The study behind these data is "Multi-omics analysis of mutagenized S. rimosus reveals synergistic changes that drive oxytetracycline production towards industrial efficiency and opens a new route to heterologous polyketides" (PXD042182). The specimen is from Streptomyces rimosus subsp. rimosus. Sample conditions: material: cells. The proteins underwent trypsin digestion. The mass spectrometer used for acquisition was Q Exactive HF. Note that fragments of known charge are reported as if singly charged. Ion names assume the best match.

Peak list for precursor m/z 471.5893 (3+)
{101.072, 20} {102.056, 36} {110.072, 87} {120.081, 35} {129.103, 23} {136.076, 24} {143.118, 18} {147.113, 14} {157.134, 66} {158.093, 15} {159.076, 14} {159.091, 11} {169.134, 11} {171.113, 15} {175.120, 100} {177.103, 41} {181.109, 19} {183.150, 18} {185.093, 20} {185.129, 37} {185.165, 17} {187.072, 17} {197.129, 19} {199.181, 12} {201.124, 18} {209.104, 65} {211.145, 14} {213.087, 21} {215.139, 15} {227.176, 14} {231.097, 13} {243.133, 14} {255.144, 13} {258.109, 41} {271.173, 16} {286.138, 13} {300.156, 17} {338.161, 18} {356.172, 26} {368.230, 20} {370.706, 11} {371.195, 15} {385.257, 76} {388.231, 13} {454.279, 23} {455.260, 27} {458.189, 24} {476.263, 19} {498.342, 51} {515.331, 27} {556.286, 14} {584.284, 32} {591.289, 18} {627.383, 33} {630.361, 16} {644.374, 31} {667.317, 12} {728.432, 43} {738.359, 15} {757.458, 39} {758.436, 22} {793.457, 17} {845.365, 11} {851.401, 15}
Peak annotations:
175.120 y1 +R
385.257 y3 +PL
498.342 y4 +L
627.383 y5 +E
728.432 y6 +T
209.104 b2 +HA
356.172 b3 +F
584.284 b5 +DI
158.093 y1-NH3
368.230 y3-NH3
338.161 b3-H2O
667.317 b6-H2O
181.109 a2
556.286 a5
102.056 immonium E
110.072 immonium H
120.081 immonium F
Proposed peptides:
#1 HAFDITTELPLR | 99%
Modified residues: none | Error: +0.1 ppm | Intensity explained: 42% | Cleavages seen: 8 of 11